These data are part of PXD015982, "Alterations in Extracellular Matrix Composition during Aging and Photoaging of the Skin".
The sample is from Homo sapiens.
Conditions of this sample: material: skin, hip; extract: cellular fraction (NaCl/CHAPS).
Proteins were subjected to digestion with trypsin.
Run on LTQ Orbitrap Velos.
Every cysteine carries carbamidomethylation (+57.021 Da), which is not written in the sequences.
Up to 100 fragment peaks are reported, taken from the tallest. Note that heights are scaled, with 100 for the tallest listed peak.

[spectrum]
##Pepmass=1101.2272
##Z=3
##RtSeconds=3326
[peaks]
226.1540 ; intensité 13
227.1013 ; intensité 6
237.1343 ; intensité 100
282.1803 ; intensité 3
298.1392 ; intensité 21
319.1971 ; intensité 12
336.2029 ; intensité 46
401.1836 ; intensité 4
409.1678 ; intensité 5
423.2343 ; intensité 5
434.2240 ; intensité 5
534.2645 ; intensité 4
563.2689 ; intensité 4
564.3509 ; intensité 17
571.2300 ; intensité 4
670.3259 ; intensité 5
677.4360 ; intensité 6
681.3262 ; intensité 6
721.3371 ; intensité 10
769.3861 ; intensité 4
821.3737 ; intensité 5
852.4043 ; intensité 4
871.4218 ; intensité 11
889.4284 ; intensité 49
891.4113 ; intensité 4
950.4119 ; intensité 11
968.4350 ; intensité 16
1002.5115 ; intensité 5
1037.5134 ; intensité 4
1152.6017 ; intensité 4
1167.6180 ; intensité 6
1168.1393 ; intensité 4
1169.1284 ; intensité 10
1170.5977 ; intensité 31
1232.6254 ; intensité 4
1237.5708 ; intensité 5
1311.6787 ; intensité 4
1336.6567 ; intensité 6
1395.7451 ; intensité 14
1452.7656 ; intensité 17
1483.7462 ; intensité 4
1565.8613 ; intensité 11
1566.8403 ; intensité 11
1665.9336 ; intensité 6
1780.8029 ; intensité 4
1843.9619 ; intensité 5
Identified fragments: y3+ +TAK 319.1971 | y4+ +D 434.2240 | y5+ +E 563.2689 | y7+ +GT 721.3371 | y9+ +PA 889.4284 | y10+ +L 1002.5115 | y12+ +PA 1170.5977 | y14+ +PK 1395.7451 | y15+ +G 1452.7656 | y16+ +L 1565.8613 | y23++ 1167.6180 | y29++ 1483.7462 | b2+ +VH 237.1343 | b3+ +V 336.2029 | b4+ +S 423.2343 | b6+ +EE 681.3262 | b9+ +GTE 968.4350 | y9-H2O+ 871.4218 | y12-H2O+ 1152.6017 | b5-H2O+ 534.2645 | b8-H2O+ 821.3737 | b9-H2O+ 950.4119 | PK internal 226.1540 | EP internal 227.1013 | PAL internal 282.1803 | PEA internal 298.1392 | PEAMLQ internal 670.3259
Interpretation: VHVSEEGTEPEAMLQVLGPKPALPAGTEDTAK
Est. probability: 0.90
PTMs: none | Elemental formula: C143H233N37O50S | Bond coverage: 15 of 31 | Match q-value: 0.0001 | Species: Homo sapiens | Precursor neutral mass: 3300.660 Da